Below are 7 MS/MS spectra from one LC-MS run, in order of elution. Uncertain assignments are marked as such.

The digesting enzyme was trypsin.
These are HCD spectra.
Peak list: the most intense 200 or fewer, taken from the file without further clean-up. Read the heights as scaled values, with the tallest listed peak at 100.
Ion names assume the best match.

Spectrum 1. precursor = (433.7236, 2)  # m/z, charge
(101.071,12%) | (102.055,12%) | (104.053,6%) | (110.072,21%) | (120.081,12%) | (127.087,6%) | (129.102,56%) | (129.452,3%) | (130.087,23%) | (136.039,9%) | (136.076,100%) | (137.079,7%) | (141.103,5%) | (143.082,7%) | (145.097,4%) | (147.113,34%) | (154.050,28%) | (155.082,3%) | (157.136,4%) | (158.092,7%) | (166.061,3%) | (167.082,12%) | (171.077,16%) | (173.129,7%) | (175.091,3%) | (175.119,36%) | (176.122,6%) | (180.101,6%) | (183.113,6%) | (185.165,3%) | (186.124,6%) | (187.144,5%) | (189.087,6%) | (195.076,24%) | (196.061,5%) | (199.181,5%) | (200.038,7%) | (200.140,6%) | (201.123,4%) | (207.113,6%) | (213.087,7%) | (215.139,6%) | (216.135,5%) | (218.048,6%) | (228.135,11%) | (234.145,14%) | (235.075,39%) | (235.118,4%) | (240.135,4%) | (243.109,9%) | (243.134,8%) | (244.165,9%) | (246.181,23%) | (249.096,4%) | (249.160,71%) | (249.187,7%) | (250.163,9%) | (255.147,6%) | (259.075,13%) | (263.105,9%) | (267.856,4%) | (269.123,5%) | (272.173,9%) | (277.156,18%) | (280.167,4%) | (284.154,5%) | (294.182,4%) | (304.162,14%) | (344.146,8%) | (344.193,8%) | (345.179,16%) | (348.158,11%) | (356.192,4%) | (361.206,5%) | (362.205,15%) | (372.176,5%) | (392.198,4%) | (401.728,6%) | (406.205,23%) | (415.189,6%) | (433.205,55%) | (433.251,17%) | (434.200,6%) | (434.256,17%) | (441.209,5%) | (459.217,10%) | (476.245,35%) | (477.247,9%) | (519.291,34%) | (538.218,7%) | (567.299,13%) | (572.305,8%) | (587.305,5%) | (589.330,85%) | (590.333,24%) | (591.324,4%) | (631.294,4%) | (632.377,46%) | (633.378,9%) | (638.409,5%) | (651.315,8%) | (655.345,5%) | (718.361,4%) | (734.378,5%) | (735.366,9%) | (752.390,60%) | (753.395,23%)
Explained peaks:
175.119	y1
304.162	y2
519.291	y4
632.377	y5
235.075	b2
348.158	b3
158.092	y1-NH3
171.077	b2-CH4SO
401.728	parent-CH4SO 2+
102.055	Imm-E
104.053	Imm-M
176.122	y1 isotope
633.378	y5 isotope
Best hit: M[+15.9949]SLKSER
Assignment confidence: 50%
Other possibilities: none close

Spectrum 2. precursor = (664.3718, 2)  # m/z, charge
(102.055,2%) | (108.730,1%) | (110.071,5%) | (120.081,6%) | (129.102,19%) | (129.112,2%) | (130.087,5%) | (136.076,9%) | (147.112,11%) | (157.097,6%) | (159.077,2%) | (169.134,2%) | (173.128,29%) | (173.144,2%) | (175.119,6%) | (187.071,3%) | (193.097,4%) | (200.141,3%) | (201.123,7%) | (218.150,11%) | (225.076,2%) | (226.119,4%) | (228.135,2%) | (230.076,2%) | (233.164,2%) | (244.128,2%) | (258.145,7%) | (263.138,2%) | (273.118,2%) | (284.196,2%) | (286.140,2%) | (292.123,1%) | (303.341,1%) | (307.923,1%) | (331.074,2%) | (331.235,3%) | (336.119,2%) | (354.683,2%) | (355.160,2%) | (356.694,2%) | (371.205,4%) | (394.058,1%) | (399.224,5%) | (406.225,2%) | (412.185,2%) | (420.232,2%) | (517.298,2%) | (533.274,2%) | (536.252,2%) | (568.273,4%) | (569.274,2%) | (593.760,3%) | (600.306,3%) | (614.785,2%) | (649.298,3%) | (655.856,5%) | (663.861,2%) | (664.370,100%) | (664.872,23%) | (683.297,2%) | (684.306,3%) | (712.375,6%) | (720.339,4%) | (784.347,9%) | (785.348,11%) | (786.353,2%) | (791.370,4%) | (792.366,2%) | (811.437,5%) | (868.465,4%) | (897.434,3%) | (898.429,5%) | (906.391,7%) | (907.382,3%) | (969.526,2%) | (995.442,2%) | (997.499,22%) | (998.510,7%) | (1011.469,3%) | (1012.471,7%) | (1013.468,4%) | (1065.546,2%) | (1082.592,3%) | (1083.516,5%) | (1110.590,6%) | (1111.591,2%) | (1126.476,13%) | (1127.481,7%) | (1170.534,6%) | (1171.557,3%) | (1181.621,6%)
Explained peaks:
147.112	y1
218.150	y2
331.235	y3
517.298	y5
371.205	b3
712.375	b6
356.694	b6 2+
811.437	b7
406.225	b7 2+
868.465	b8
997.499	b9
1110.590	b10
1181.621	b11
129.102	y1-H2O
130.087	y1-NH3
200.141	y2-H2O
201.123	y2-NH3
129.112	a1
1082.592	a10
655.856	parent-NH3 2+
664.370	parent 2+
286.140	internal VGE
399.224	internal VGEI
102.055	Imm-E
664.872	parent 2+ isotope
998.510	b9 isotope
1111.591	b10 isotope
Best hit: RVDLNNVGEIAK
Assignment confidence: 90%
Other possibilities: none close
Modifications: none | Calculated monoisotopic mass: 1326.7256 Da | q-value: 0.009 | Order not fixed by the main ion series: R1-D3, L4-N6
Looks chimeric with: GVSANLTDTYER (2+, m/z 663.32): b2 157.097, y1 175.119, b3 244.128, y4 568.273, y5 683.297, y6 784.347, y7 897.434, y8 1011.469

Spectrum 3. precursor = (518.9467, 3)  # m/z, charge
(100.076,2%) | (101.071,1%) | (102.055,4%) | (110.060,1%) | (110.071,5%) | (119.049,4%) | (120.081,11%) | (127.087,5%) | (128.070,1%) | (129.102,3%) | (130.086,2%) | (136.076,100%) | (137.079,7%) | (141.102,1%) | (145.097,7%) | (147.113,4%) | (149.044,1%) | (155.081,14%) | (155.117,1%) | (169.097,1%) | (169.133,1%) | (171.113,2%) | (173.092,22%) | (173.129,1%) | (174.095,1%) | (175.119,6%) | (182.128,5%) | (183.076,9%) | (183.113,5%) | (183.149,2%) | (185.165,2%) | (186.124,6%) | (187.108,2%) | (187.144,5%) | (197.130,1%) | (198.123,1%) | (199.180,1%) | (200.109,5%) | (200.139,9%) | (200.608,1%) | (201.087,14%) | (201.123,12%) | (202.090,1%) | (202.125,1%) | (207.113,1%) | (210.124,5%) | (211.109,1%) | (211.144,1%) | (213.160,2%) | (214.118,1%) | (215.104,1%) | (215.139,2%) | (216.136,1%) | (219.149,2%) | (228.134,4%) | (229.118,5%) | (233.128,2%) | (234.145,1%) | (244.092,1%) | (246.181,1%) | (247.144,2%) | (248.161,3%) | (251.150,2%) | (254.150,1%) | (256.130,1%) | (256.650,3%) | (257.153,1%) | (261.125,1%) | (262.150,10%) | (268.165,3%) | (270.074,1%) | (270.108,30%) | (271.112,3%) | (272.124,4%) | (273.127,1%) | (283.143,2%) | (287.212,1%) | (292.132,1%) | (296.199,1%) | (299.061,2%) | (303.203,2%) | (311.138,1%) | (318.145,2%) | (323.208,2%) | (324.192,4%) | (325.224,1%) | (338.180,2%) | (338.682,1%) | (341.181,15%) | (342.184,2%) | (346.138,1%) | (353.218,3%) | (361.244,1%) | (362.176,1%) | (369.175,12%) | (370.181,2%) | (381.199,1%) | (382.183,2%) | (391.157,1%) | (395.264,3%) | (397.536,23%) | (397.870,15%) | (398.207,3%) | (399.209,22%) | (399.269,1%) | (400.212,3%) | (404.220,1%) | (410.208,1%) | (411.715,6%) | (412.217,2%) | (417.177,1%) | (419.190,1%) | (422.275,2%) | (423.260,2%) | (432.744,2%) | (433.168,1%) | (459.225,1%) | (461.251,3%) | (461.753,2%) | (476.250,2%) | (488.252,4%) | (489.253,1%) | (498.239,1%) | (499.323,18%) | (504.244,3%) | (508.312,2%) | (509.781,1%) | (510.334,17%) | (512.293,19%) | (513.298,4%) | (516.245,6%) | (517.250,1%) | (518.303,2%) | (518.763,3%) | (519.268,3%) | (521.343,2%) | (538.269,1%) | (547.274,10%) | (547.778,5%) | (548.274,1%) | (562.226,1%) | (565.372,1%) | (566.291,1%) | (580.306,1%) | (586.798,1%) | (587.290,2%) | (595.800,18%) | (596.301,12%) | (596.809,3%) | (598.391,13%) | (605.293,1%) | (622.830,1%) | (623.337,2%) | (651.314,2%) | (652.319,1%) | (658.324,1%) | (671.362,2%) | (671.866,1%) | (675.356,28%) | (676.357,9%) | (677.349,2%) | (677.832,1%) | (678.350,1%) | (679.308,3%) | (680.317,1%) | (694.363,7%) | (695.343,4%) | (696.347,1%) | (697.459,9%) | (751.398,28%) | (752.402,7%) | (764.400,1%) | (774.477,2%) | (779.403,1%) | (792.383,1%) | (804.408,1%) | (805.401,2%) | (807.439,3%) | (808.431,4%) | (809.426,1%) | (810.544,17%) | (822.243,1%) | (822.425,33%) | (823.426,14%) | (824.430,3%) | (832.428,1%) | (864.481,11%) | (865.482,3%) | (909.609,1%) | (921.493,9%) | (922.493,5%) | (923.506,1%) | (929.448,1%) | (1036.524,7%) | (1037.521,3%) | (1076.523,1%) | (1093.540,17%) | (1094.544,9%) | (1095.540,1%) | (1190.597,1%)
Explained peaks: none
Best hit: unknown

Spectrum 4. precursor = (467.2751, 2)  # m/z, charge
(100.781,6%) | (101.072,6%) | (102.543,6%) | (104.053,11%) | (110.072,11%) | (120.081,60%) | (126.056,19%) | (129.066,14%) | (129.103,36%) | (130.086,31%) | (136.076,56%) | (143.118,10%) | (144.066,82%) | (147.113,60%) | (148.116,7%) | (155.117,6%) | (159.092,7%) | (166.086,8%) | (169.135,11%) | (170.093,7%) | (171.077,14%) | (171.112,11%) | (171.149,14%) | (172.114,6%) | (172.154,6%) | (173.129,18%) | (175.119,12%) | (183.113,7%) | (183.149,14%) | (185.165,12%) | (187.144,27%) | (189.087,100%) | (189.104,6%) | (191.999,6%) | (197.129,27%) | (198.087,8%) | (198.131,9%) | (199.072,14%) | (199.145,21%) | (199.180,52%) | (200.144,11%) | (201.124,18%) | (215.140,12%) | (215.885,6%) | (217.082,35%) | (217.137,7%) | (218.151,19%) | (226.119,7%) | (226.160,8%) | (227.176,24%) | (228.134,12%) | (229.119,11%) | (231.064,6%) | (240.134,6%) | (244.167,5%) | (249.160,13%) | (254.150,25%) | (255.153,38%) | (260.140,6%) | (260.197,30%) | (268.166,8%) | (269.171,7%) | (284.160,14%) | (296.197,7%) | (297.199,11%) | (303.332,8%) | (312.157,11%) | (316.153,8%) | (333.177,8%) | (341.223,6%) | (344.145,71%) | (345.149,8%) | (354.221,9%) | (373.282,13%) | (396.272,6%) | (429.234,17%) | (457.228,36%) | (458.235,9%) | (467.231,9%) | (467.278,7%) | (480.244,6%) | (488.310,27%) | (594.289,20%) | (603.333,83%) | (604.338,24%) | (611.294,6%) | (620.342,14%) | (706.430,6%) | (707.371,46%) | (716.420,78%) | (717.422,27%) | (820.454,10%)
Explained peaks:
147.113	y1
218.151	y2
333.177	y3
480.244	y4
594.289	y5
707.371	y6
820.454	y7
227.176	b2
129.103	y1-H2O
130.086	y1-NH3
201.124	y2-NH3
316.153	y3-NH3
199.180	a2
120.081	Imm-F
148.116	y1 isotope
Best hit: LLLNFDAK
Assignment confidence: 98%
Other possibilities: none close
Modifications: none | Calculated monoisotopic mass: 932.5331 Da | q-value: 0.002 | Order not fixed by the main ion series: none

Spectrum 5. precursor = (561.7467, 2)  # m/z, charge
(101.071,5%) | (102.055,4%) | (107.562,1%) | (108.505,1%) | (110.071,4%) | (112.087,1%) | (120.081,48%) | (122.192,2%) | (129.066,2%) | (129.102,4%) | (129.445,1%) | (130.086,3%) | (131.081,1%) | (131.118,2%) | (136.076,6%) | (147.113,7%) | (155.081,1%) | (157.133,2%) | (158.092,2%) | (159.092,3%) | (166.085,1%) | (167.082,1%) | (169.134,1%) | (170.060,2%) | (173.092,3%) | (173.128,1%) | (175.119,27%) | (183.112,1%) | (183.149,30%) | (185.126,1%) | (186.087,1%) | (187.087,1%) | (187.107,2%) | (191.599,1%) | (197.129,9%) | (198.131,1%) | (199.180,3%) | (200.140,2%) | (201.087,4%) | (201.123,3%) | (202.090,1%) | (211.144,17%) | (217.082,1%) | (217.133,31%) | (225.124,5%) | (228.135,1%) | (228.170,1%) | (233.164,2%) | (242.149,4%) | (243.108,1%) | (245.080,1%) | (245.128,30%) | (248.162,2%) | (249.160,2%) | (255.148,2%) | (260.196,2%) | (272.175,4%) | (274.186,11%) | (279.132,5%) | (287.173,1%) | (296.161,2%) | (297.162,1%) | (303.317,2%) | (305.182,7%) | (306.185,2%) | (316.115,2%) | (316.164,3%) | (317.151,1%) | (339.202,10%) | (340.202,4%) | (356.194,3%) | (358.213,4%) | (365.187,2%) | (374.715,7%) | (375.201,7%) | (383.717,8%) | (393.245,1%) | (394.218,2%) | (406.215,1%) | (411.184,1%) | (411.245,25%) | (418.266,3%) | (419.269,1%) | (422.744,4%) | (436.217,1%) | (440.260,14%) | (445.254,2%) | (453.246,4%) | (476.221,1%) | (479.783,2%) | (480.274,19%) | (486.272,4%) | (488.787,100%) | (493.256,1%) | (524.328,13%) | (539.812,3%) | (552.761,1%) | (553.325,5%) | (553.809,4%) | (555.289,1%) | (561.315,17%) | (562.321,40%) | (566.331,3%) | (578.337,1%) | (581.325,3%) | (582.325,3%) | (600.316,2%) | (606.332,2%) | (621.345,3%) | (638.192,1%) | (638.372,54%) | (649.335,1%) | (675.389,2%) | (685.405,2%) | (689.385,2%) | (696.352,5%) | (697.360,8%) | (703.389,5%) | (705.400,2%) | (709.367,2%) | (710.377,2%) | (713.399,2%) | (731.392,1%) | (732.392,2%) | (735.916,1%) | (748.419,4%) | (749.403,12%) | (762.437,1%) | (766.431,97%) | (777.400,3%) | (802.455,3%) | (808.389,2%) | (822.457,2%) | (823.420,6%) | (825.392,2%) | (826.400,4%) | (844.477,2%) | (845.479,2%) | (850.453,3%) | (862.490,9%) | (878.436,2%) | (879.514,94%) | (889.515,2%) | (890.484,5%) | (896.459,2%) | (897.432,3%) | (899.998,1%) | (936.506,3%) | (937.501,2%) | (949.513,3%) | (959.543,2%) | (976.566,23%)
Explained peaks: none
Best hit: no peptide assigned

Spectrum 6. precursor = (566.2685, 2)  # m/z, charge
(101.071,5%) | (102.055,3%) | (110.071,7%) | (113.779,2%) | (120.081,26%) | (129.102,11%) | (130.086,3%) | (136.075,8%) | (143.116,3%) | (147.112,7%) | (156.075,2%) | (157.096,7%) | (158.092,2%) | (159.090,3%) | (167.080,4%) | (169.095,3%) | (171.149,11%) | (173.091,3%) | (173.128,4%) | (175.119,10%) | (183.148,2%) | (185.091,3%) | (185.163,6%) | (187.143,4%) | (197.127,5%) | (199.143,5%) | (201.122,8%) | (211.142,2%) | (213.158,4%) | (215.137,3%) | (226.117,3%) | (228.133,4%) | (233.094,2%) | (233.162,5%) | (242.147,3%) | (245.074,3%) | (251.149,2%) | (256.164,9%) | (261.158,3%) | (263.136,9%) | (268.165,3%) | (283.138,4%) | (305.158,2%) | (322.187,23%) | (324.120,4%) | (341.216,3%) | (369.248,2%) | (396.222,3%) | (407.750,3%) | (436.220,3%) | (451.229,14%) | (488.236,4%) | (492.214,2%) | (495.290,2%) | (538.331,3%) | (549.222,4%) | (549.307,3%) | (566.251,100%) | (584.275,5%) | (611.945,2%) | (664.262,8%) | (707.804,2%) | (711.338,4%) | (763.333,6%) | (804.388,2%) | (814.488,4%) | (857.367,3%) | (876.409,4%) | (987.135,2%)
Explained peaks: none
Best hit: unidentified

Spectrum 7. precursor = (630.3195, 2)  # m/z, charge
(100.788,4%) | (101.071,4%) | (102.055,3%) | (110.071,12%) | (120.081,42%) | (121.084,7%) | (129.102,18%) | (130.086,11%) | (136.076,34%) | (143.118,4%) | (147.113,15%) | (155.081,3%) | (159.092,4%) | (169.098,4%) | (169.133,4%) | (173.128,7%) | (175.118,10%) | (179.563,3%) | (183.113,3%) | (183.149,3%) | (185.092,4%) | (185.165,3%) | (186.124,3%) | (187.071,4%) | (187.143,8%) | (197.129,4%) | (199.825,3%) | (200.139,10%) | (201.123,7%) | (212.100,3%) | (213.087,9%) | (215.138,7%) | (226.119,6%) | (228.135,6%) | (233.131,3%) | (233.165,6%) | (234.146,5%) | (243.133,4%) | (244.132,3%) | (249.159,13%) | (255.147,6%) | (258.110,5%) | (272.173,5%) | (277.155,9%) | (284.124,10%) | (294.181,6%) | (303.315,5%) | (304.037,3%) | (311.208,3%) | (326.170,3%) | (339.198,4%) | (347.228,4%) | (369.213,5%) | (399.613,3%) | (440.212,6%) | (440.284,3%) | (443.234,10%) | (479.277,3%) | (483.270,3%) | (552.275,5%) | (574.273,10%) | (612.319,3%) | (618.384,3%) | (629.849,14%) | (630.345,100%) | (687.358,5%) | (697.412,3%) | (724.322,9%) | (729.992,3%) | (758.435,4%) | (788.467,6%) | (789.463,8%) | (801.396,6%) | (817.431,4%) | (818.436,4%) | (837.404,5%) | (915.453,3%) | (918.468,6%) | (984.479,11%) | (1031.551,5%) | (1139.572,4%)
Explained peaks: none
Best hit: unidentified